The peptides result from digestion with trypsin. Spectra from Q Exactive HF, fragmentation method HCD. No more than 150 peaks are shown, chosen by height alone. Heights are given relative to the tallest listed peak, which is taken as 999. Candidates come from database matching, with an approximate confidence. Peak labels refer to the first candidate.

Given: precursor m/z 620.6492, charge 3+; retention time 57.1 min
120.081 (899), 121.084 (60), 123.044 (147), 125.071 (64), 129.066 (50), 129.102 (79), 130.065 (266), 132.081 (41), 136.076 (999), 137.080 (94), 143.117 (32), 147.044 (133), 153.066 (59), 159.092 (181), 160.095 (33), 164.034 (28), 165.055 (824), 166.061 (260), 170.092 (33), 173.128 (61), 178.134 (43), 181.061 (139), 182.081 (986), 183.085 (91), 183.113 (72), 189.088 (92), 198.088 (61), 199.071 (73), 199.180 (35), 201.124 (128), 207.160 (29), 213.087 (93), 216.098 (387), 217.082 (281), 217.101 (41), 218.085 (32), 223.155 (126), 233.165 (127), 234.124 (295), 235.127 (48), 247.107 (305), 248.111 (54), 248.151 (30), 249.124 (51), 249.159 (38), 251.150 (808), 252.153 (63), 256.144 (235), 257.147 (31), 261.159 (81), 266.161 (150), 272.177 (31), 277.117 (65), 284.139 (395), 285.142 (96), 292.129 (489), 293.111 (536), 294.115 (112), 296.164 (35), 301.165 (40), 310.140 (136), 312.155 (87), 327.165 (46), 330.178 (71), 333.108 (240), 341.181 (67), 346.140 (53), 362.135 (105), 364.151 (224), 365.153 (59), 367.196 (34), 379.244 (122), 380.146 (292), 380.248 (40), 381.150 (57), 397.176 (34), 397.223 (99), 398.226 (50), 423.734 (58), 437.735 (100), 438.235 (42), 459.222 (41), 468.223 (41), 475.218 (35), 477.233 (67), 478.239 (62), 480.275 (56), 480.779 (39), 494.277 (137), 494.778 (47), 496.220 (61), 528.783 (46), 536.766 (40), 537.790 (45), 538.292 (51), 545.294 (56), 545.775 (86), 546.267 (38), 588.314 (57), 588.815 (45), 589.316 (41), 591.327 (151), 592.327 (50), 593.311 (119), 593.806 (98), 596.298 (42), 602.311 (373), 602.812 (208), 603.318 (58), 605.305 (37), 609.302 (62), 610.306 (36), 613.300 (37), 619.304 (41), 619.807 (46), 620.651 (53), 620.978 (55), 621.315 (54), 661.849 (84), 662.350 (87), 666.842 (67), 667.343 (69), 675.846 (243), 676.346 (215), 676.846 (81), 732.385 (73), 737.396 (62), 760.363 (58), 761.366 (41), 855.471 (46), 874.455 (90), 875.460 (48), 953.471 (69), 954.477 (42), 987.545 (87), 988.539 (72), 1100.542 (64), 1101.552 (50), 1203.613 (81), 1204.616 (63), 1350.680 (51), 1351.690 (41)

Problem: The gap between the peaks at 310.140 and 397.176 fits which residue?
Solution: Difference 87.036, in line with serine (S) (residue mass 87.032).

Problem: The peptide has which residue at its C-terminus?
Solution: Y = tyrosine.

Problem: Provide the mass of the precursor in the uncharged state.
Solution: Using (m/z − 1.00728) × 3, the mass is 1858.926 Da.

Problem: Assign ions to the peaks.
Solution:
120.081 → immonium F
121.084 → immonium F 13C
136.076 → immonium Y
137.080 → immonium Y 13C
159.092 → immonium W
160.095 → immonium W 13C
173.128 → LS-CO internal
182.081 → y1
183.085 → y1 13C
183.113 → LS-H2O internal
189.088 → SE-CO internal
198.088 → SQ-H2O internal
199.071 → SE-H2O internal
201.124 → LS internal
213.087 → PD internal
216.098 → SQ internal
217.082 → SE internal
217.101 → SQ internal 13C
218.085 → SE internal 13C
223.155 → a2
233.165 → FL-CO internal
249.124 → EF-CO internal
251.150 → b2
252.153 → b2 13C
256.144 → PW-CO internal
257.147 → PW-CO internal 13C
261.159 → FL internal
266.161 → HK internal
277.117 → EF internal
284.139 → PW internal
285.142 → PW internal 13C
292.129 → y2-H2O
293.111 → y2-NH3
294.115 → y2-NH3 13C
296.164 → b5++
310.140 → y2
341.181 → KPD internal
346.140 → SEF-H2O internal
364.151 → SEF internal
365.153 → SEF internal 13C
379.244 → b3
380.146 → y3-NH3
380.248 → b3 13C
381.150 → y3-NH3 13C
397.176 → y3
397.223 → PWL internal
398.226 → PWL internal 13C
437.735 → b7++
438.235 → KPDP internal
477.233 → LSEF internal
478.239 → HKPD internal
494.277 → b8++
494.778 → b8++ 13C
496.220 → PDPW internal
528.783 → b9-H2O++
537.790 → b9++
538.292 → b9++ 13C
591.327 → b5
592.327 → b5 13C
593.311 → b10-H2O++
602.311 → b10++
602.812 → b10++ 13C
603.318 → b10++ 13C2
609.302 → PDPWL internal
610.306 → PDPWL internal 13C
613.300 → PWLSE internal
620.651 → p+++
666.842 → b11-H2O++
667.343 → b11-NH3++
675.846 → b11++
676.346 → b11++ 13C
676.846 → b11++ 13C2
732.385 → b12++
760.363 → PWLSEF internal
761.366 → PWLSEF internal 13C
874.455 → b7
875.460 → b7 13C
987.545 → b8
1203.613 → b10
1204.616 → b10 13C
1350.680 → b11
1351.690 → b11 13C

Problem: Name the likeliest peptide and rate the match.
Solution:
1) IHKPDPWLSEFLSQY | 0.99

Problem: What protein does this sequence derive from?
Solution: Peroxisomal bifunctional enzyme (Ehhadh, Q9DBM2), residues 584 to 598.

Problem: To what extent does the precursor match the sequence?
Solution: Error in ppm: +0.2 (calculated m/z 620.6491).